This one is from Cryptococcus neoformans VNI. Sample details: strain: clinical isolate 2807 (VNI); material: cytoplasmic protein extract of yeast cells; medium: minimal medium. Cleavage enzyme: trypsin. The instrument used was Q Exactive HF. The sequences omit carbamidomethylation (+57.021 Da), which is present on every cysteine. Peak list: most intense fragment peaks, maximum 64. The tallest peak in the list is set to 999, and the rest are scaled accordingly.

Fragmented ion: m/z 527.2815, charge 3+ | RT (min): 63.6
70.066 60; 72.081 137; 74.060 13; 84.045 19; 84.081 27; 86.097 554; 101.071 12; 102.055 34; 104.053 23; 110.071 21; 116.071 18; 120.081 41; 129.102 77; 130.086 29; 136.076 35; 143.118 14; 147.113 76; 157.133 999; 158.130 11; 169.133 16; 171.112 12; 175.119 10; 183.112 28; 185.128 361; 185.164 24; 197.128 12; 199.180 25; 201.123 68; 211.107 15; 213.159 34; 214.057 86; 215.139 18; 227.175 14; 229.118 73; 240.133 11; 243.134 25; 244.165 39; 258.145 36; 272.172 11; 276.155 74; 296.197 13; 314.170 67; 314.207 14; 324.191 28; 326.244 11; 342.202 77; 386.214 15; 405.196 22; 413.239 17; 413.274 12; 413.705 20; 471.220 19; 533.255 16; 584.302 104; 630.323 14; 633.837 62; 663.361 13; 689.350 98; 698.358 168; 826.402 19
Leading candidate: AIEVLLDHGVQEEK
Reliability: 99%
Chemical formula: C69H114N18O24 | Error: -1.7 ppm | Share of listed intensity explained: 87% | Protein match: uracil phosphoribosyltransferase (CNAG_02337, J9VLZ5) | Protein positions: 164-177 | Neutral mass: 1578.823 Da | Stretches of unproven order: A1-I2, G9-V10
Identified fragments: imm(V) 72.081, y_1^2 74.060, imm(E-H2O) 84.045, imm(K-NH3) 84.081, imm(L/I) 86.097, imm(Q) 101.071, imm(E) 102.055, imm(H) 110.071, y_1-H2O 129.102, y_1-NH3 130.086, y_1 147.113, a_2 157.133, b_2 185.128, int. VL-CO 185.164, int. LL-CO 199.180, int. EV-CO 201.123, int. EV-H2O 211.107, int. VL 213.159, int. IE-CO 215.139, int. LL 227.175, int. EV 229.118, int. IE 243.134, y_2-H2O 258.145, y_2 276.155, b_3 314.170, int. IEV-H2O 324.191, int. VLL 326.244, int. IEV 342.202, y_3 405.196, b_4 413.239, y_7^2 413.705, y_8^2 471.220, y_4 533.255, y_10^2 584.302, y_11^2 633.837, y_6 689.350, y_12^2 698.358, y_7 826.402